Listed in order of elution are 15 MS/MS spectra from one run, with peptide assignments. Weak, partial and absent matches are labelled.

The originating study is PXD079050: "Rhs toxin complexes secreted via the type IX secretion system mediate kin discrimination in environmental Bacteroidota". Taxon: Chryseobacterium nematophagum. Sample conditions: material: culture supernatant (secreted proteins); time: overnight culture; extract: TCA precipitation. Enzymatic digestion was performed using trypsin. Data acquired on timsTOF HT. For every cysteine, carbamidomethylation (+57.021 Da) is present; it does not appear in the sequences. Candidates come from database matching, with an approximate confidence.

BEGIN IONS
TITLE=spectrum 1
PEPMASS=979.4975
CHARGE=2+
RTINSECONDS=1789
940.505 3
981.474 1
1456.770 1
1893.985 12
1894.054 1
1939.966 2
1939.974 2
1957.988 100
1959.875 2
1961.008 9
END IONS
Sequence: ATAEELM(ox)GAKPGEVFVHR (low, 60%)
Peak labels: 940.505 y8, 1456.770 y13, 1957.988 prec

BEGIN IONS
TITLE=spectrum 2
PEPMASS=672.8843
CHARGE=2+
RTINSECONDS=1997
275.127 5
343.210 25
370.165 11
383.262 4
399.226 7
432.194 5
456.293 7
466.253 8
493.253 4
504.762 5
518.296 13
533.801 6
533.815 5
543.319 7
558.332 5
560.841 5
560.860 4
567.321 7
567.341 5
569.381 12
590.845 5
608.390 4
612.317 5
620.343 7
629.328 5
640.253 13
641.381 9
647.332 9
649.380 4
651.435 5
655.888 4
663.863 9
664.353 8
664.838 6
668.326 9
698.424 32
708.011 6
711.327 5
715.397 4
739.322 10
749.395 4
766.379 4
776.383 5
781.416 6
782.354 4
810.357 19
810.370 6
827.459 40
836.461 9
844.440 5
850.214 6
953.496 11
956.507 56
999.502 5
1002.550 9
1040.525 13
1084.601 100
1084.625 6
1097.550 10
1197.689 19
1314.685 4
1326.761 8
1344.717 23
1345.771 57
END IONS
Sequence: FLKEEEIIPAR (very high, 99%)
PTMs: none; Intensity explained: 47%; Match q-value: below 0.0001; Order taken from the database: P9-R11
Peak labels: 343.210 y3, 456.293 y4, 518.296 b4, 533.801 y9-18(2+), 569.381 y5, 629.328 b5-18, 647.332 b5, 663.863 prec-18(2+), 698.424 y6, 776.383 b6, 827.459 y7, 956.507 y8, 1002.550 b8, 1084.601 y9, 1197.689 y10

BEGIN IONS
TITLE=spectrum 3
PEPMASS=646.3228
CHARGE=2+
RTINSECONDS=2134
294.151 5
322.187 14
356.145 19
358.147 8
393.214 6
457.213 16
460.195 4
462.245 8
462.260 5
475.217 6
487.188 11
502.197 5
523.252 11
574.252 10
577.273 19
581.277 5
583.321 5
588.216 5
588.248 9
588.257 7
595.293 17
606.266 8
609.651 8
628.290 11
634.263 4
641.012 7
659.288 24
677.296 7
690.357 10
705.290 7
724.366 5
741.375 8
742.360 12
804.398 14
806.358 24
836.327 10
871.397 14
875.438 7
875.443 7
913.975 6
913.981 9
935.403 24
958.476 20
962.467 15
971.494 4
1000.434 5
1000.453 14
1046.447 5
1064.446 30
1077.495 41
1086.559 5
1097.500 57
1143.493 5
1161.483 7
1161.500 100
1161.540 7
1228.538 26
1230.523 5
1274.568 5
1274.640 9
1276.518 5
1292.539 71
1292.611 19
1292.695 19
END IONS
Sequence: TLDSANIDWTR (high, 90%)
PTMs: none; Intensity explained: 13%; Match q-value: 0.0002; Order taken from the database: T1-L2, W9-R11
Peak labels: 462.245 y3, 577.273 y4, 690.357 y5, 804.398 y6, 875.438 y7, 962.467 y8, 1077.495 y9
Likely interfering peptide: MPEEFAMYM(ox)K, 2+, precursor 646.77. Ions: 294.151 y2, 457.213 y3, 487.188 b4, 588.248 y4, 659.288 y5, 705.290 b6, 806.358 y6, 836.327 b7, 935.403 y7, 1064.446 y8, 1161.500 y9

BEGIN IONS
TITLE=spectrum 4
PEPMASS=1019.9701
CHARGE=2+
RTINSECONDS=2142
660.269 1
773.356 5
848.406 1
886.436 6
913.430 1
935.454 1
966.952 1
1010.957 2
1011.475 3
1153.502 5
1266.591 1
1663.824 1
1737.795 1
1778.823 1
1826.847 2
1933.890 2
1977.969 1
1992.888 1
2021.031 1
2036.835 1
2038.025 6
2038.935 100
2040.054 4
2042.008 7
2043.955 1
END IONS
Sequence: MEDLKDDSGISPEEFAQK (low, 60%)
Peak labels: 848.406 y7, 935.454 y8, 1010.957 prec-18(2+), 1663.824 y15, 1778.823 y16, 2038.935 prec

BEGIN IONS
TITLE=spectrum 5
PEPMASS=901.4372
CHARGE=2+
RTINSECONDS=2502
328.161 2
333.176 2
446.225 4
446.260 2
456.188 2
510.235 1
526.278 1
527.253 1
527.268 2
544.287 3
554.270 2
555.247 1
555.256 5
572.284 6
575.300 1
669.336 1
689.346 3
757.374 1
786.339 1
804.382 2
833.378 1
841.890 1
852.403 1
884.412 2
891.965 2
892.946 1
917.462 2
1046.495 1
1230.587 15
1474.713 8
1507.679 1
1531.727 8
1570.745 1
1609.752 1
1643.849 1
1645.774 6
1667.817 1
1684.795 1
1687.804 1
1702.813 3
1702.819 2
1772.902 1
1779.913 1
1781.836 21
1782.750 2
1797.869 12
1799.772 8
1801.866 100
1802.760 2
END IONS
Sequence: VGNGPFPSELDNELGEK (very high, 99%)
PTMs: none; Intensity explained: 69%; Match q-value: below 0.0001; Order taken from the database: P5-F6, G15-K17
Peak labels: 328.161 b4, 333.176 y3, 446.260 y4, 544.287 a6, 554.270 b6-18, 555.256 b6-17, 572.284 b6, 575.300 y5, 669.336 b7, 689.346 y6, 757.374 y14-18(2+), 804.382 y7, 917.462 y8, 1046.495 y9, 1230.587 y11, 1474.713 y13, 1531.727 y14, 1645.774 y15, 1684.795 y16-18, 1702.813 y16, 1801.866 prec

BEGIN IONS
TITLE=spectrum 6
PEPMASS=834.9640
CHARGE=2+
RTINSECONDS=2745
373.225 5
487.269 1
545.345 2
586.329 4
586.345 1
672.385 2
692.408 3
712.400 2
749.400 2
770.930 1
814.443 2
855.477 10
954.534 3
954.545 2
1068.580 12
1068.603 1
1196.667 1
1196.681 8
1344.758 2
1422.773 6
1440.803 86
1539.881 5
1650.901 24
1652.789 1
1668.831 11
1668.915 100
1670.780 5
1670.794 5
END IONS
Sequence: EVPFKNVYFTGIVR (very high, 99%)
PTMs: none; Intensity explained: 80%; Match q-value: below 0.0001; Order taken from the database: T10-R14
Peak labels: 373.225 int PFK, 487.269 int PFKN, 545.345 y5, 672.385 y11(2+), 692.408 y6, 712.400 y12-17(2+), 749.400 int PFKNVY, 814.443 b7, 855.477 y7, 954.545 y8, 1068.580 y9, 1196.681 y10, 1422.773 y12-18, 1440.803 y12, 1539.881 y13, 1668.915 prec

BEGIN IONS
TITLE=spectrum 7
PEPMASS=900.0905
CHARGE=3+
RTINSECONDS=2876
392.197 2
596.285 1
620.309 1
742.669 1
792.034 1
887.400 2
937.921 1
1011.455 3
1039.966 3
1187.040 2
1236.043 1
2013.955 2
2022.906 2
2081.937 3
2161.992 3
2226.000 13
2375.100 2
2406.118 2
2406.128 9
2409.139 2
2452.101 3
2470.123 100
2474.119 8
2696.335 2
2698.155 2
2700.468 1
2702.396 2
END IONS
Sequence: DIPFFGFTDEQM(ox)EEYM(ox)KLNRR (high, 90%)
PTMs: oxidation on M12 and oxidation on M16; Intensity explained: 78%; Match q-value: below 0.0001; Order taken from the database: D1-I2, D9-R21
Peak labels: 392.197 int PFF, 596.285 int PFFGF, 620.309 b5, 887.400 y13(2+), 937.921 y14(2+), 1011.455 y15(2+), 1039.966 y16(2+), 1187.040 y18(2+), 2161.992 y17-64, 2226.000 y17, 2406.118 y19-64, 2452.101 y19-18, 2470.123 y19

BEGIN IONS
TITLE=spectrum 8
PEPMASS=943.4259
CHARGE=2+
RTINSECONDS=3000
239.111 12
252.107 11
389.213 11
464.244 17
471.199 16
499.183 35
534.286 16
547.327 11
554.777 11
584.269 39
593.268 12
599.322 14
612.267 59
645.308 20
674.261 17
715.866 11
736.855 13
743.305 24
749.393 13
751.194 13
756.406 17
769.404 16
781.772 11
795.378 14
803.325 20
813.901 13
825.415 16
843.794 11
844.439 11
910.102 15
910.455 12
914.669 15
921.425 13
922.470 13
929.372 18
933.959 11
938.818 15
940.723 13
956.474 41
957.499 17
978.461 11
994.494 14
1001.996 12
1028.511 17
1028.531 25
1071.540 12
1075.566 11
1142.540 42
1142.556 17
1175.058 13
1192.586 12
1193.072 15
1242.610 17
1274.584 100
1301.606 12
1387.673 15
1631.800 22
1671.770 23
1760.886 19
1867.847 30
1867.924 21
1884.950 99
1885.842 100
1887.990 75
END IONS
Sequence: GYDYIMDANSSAFIYR (high, 90%)
PTMs: none; Intensity explained: 30%; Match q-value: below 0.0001; Order taken from the database: G1-Y4, N9-S10, S11-R16
Peak labels: 499.183 b4, 584.269 a5, 612.267 b5, 743.305 b6, 756.406 y6, 929.372 b8, 1028.511 y9, 1274.584 y11, 1387.673 y12, 1885.842 prec

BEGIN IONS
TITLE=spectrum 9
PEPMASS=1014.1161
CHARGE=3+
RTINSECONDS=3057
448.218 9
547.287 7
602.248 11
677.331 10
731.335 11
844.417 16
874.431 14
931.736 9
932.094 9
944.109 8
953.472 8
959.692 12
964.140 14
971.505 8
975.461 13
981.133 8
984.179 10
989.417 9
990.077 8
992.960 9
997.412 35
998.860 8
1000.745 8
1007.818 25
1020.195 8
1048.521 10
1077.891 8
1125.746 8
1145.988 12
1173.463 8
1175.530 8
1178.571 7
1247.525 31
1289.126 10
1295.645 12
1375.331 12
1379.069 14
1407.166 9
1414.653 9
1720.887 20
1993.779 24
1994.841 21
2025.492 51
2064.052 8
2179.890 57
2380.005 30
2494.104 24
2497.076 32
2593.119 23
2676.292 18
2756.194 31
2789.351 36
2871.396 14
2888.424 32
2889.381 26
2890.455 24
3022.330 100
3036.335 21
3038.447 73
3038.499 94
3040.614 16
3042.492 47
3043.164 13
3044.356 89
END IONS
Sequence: QGVYVNSIWPWSSGYDGVDDQCGHGTR (low, 60%)
Peak labels: 448.218 b4, 547.287 b5, 731.335 b7-17, 844.417 b8-17, 997.412 y18(2+), 1247.525 y22(2+), 2179.890 y19, 2380.005 y21, 2593.119 y23, 2756.194 y24

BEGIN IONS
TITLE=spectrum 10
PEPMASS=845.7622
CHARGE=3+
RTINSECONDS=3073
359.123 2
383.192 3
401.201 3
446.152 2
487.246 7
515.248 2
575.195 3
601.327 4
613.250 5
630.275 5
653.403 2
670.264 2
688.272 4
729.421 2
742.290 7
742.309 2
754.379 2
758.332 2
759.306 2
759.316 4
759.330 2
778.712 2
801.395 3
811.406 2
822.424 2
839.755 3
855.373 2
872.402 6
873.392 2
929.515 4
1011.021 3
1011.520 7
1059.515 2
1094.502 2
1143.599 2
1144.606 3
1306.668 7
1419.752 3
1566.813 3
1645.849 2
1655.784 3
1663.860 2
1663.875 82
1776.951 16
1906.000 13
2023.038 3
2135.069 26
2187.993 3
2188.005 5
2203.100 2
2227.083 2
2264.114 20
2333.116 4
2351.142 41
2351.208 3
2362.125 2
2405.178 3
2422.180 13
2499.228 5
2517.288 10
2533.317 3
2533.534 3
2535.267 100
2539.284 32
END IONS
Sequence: LASENDEIPFLYVDAEKLPESR (very high, 99%)
PTMs: none; Intensity explained: 77%; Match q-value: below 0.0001; Order taken from the database: V13-D14, A15-E16, L18-R22
Peak labels: 359.123 int END, 383.192 b4-18, 401.201 b4, 446.152 int SEND, 515.248 b5, 601.327 y5, 613.250 b6-17, 630.275 b6, 729.421 y6, 742.290 b7-17, 759.316 b7, 839.755 prec-18(3+), 855.373 b8-17, 872.402 b8, 929.515 y8, 1011.021 y17(2+), 1011.520 y17(2+) 13C, 1059.515 y18-17(2+), 1143.599 y10, 1306.668 y11, 1419.752 y12, 1566.813 y13, 1645.849 y14-18, 1663.875 y14, 1776.951 y15, 1906.000 y16, 2135.069 y18, 2264.114 y19, 2333.116 y20-18, 2351.142 y20, 2405.178 y21-17, 2422.180 y21, 2535.267 prec

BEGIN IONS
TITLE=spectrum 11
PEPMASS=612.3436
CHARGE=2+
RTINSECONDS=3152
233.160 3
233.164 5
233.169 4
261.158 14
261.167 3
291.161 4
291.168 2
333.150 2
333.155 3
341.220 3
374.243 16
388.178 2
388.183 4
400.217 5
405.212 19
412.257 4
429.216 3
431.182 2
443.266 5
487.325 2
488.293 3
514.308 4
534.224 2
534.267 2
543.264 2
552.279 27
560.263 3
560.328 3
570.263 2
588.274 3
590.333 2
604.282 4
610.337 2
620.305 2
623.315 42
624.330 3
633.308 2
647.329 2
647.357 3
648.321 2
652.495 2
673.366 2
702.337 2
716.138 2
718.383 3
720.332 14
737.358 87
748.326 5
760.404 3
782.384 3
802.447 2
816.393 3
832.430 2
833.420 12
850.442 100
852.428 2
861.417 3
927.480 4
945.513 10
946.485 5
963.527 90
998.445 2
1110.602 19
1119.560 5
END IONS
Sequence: LFLLNAFNSGK (very high, 99%)
PTMs: none; Intensity explained: 81%; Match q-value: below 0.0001; Order taken from the database: S9-K11
Peak labels: 233.164 a2, 261.158 b2, 291.168 y3, 333.155 int NAF, 341.220 int LLN, 374.243 b3, 388.183 y4-17, 405.212 y4, 412.257 int LLNA, 487.325 b4, 534.267 y5-18, 552.279 y5, 623.315 y6, 720.332 y7-17, 737.358 y7, 802.447 b7-17, 832.430 y8-18, 833.420 y8-17, 850.442 y8, 945.513 y9-18, 946.485 y9-17, 963.527 y9, 1110.602 y10

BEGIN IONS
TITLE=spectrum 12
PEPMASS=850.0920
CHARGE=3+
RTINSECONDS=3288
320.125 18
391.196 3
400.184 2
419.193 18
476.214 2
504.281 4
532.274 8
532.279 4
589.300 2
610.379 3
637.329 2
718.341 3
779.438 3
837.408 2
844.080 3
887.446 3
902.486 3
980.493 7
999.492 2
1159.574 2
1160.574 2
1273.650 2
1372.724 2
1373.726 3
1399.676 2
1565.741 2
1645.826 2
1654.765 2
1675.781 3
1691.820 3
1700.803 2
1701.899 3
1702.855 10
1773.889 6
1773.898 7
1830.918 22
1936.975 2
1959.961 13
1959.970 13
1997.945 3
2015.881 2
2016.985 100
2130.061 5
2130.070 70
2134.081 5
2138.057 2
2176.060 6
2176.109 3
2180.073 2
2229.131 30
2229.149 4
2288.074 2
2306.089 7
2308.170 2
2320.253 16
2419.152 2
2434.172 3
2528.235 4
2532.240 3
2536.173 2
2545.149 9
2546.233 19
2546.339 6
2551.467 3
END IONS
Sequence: DGFVLGEGAGCIVLEEYEHAVKR (very high, 99%)
PTMs: only the fixed ones; Intensity explained: 54%; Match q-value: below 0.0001; Order taken from the database: D1-F3, C11-I12, Y17-E18, H19-R23
Peak labels: 320.125 b3, 391.196 a4, 419.193 b4, 504.281 a5, 532.274 b5, 589.300 b6, 610.379 y5, 637.329 y10(2+), 718.341 b7, 844.080 prec-18(3+), 887.446 y15(2+), 902.486 y7, 980.493 y17(2+), 1160.574 y9, 1273.650 y10, 1372.724 y11, 1373.726 y11 13C, 1645.826 y13, 1702.855 y14, 1773.898 y15, 1830.918 y16, 1959.961 y17, 2016.985 y18, 2130.061 y19, 2229.131 y20

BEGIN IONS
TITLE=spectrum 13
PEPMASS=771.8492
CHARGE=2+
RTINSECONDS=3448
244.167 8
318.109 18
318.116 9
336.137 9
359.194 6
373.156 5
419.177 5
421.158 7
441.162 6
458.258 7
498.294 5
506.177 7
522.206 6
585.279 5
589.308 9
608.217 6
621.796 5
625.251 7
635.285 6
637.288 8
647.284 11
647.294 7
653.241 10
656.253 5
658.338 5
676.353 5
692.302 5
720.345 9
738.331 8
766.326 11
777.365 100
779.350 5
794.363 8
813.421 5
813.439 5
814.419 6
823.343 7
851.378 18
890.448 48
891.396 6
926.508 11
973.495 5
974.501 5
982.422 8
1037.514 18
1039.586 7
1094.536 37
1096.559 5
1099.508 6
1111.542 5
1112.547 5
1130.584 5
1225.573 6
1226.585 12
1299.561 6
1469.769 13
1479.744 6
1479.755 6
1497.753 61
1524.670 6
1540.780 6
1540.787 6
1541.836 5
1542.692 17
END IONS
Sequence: MGEMGFLGMMVDPK (very high, 99%)
PTMs: none; Intensity explained: 48%; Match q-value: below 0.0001; Order taken from the database: M1-E3, P13-K14
Peak labels: 244.167 y2, 318.109 b3, 336.137 int MGF, 359.194 y3, 419.177 int GMMV, 458.258 y4, 506.177 b5, 589.308 y5, 625.251 a6, 653.241 b6, 720.345 y6, 738.331 a7, 766.326 b7, 777.365 y7, 823.343 b8, 890.448 y8, 1037.514 y9, 1094.536 y10, 1225.573 y11

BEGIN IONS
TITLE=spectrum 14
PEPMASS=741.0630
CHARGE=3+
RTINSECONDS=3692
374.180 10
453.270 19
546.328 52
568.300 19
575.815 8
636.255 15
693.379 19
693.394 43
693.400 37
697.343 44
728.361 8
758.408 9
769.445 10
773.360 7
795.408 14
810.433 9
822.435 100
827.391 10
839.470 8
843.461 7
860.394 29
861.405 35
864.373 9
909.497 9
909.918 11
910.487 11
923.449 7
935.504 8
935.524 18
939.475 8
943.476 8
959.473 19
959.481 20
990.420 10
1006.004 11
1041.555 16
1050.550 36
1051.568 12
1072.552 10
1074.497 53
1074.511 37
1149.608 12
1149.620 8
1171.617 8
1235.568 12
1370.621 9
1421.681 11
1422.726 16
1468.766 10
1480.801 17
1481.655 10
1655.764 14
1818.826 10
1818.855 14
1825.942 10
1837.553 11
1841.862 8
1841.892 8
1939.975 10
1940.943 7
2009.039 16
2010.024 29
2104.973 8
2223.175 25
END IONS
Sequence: VIPIIEDEYVDIEFGTGALK (high, 90%)
PTMs: none; Intensity explained: 34%; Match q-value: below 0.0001; Order taken from the database: V1-I2, P3-E8, G15-K20
Peak labels: 453.270 int PIIE, 546.328 y6, 568.300 int PIIED, 693.394 y7, 697.343 int PIIEDE, 822.435 y8, 909.497 b8, 935.524 y9, 1050.550 y10, 1072.552 b9, 1149.620 y11, 1171.617 b10, 2009.039 y18

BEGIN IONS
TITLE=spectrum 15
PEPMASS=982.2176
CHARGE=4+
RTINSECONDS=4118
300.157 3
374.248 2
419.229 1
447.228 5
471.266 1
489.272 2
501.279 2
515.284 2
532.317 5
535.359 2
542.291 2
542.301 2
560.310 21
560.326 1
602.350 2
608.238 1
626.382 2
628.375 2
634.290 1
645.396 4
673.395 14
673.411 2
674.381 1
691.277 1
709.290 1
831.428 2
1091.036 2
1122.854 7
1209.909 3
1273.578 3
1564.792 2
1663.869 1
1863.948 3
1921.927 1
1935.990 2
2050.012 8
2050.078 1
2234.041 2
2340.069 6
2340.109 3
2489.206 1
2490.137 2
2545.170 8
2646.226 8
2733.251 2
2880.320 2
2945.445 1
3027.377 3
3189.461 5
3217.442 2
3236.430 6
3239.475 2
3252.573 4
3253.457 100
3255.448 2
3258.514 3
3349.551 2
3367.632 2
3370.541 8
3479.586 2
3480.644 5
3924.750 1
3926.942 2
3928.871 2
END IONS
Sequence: ADIFLLPEM(ox)FSTGFCMDAAEVADRNEESLDFLKK (high, 90%)
PTMs: oxidation on M9; Intensity explained: 73%; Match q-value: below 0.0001; Order taken from the database: A1-I3, P7-E8, G13-C15, D17-A18, A19-E20, A22-D30, F31-K34
Peak labels: 300.157 b3, 419.229 a4, 447.228 b4, 489.272 int DIFL, 532.317 a5, 535.359 y4, 542.301 b5-18, 560.310 b5, 608.238 int PEM(ox)FS, 645.396 a6, 673.395 b6, 709.290 int PEM(ox)FST, 1091.036 y19(2+), 1122.854 y29(3+), 1564.792 y13, 1663.869 y14, 1863.948 y16, 2050.012 y18, 2545.170 y22, 2646.226 y23, 2733.251 y24, 2880.320 y25, 3027.377 y26, 3189.461 y28-64, 3236.430 y28-17, 3253.457 y28, 3349.551 y29-17, 3479.586 y30